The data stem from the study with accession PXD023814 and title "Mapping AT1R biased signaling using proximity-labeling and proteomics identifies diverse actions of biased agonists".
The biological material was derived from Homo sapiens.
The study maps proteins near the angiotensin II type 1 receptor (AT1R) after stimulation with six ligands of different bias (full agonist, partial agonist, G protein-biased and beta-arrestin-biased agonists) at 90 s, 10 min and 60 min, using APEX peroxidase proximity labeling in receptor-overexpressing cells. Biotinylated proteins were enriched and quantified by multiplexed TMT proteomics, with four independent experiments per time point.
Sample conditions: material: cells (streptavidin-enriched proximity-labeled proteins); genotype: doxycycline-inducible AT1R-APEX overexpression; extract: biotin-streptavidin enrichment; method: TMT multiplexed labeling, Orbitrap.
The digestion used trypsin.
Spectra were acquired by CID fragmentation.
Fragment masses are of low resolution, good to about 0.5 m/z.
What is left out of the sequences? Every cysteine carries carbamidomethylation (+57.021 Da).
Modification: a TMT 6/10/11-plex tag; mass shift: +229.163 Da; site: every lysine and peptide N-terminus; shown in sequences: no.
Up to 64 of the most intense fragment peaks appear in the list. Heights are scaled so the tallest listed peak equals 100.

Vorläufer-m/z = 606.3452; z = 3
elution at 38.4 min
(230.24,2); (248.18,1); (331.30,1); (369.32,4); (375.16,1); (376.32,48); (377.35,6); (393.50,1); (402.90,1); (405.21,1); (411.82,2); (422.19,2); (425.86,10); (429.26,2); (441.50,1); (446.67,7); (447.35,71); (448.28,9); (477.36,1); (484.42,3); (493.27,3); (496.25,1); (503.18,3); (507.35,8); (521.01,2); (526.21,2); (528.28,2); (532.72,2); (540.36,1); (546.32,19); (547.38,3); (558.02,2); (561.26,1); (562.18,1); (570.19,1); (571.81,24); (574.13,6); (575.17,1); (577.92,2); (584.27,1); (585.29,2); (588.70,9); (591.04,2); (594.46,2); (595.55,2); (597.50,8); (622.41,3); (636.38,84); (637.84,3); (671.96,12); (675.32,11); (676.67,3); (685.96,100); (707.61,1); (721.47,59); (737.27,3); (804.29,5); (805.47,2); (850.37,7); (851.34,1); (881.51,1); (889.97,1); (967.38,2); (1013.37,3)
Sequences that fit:
1) HEIQIYEEVAK 0.99
Mods: only the fixed ones; Formula: C77[13C]8H135N17[15N]2O24; Precursor error: +0.1 ppm; Share of listed intensity explained: 82%; Backbone bonds with an ion: 7 of 10; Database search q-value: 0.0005; From protein: Protein PALS2 (PALS2, Q9NZW5); Position in protein: 322-332; Observed mass: 1816.014 Da
Peak identities: 685.96 (b9++), 636.38 (b8++), 447.35 (y2+), 721.47 (b10++), 376.32 (y1+), 571.81 (b7++), 546.32 (y3+), 675.32 (y4+), 425.86 (b5++), 448.28 (y2+ isotope), 507.35 (b6++), 850.37 (b5+), 377.35 (y1+ isotope), 804.29 (y5+), 369.32 (b4++), 547.38 (y3+ isotope), 737.27 (b4+), 1013.37 (b6+), 484.42 (y6++), 429.26 (y2-H2O+), 805.47 (y5+ isotope), 851.34 (b5+ isotope)